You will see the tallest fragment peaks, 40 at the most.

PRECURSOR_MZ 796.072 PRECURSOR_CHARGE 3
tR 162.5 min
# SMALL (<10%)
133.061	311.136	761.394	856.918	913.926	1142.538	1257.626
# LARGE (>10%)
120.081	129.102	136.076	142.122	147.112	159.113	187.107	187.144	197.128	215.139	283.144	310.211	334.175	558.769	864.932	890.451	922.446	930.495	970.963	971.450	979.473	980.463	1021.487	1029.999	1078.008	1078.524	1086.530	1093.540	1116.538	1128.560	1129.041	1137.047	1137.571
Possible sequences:
1) ITITNDQNRLTPEEIERMVN | 0.99
Mods: none | Molecular formula: C99H168N30O36S | Calculated monoisotopic mass: 2385.1958 Da | Matched intensity: 63% | Source protein: Endoplasmic reticulum chaperone BiP (HSPA5, P11021) | Protein positions: 524-543 | Taxon: Homo sapiens | Residues whose order the peaks leave open: Q7-T11, P12-E13, I15-V19
Assignments:
- y1, 133.06
- y6, 761.39
- y7, 890.45
- y9, 1116.54
- y9²⁺, 558.77
- y14²⁺, 864.93
- y15²⁺, 922.45
- y16²⁺, 979.47
- y17²⁺, 1030.00
- y18²⁺, 1086.53
- y19²⁺, 1137.05
- b2, 215.14
- y15-NH3²⁺, 913.93
- y16-NH3²⁺, 970.96
- y17-NH3²⁺, 1021.49
- y18-NH3²⁺, 1078.01
- y19-NH3²⁺, 1128.56
- b2-H2O, 197.13
- b3-H2O, 310.21
- a2, 187.14

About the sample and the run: The sample was prepared from Homo sapiens. Sample details: material: colorectal tissue, microdissected cells (FFPE); clinical group: normal mucosa. Fragmented using HCD.